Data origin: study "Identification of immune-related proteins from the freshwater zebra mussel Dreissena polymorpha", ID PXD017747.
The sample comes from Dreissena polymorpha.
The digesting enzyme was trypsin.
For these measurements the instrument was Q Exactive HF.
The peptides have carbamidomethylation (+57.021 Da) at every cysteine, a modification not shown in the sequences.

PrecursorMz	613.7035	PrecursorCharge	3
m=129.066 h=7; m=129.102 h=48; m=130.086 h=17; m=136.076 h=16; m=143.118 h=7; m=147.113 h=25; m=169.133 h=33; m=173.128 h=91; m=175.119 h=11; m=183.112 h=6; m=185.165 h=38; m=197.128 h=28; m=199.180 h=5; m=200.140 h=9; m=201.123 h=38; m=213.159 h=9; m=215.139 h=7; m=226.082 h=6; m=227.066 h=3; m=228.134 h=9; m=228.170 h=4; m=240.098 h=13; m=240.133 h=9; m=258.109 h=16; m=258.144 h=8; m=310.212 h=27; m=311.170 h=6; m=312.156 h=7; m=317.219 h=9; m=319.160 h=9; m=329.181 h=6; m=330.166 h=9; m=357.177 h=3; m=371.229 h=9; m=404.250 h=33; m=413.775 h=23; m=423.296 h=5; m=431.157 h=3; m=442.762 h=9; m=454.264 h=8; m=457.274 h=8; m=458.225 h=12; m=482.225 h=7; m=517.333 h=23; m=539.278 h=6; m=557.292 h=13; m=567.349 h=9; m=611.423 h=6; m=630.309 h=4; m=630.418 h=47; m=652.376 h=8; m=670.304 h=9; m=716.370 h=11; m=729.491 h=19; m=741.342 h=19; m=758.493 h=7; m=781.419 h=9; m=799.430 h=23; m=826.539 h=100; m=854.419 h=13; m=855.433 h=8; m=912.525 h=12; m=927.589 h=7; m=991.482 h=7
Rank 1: SLEQVKNLTPVLISGIK
Match probability: 0.99
PTMs: none; Chemical formula: C83H147N21O25; Monoisotopic mass: 1838.0877 Da; Precursor error: +0.5 ppm; Bond coverage: 13 of 16; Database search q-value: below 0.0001; Protein: Vinculin (DPMN_012852, A0A9D4N7T8); Observed mass: 1838.089 Da; Order taken from the database: S1-L2, K6-N7, G15-I16
Explained peaks: 129.10 y1-H2O, 130.09 y1-NH3, 147.11 y1, 169.13 internal PV-CO, 173.13 a2, 183.11 b2-H2O, 185.17 internal VL-CO, 197.13 internal PV, 200.14 internal QV-CO, 201.12 b2, 213.16 internal VL, 215.14 internal LT, 228.13 internal QV, 228.17 internal VK, 240.10 internal EQ-H2O, 240.13 internal ISG-H2O, 258.11 internal EQ, 258.14 internal ISG, 310.21 internal PVL, 311.17 internal NLT-H2O, 312.16 b3-H2O, 317.22 y3, 329.18 internal NLT, 330.17 b3, 357.18 internal EQV, 371.23 internal LISG, 404.25 y4, 413.78 y8++, 423.30 internal PVLI, 457.27 internal KNLT, 458.23 b4, 517.33 y5, 539.28 b5-H2O, 557.29 b5, 567.35 internal PVLISG, 630.42 y6, 729.49 y7, 781.42 b7-H2O, 799.43 b7, 826.54 y8, 927.59 y9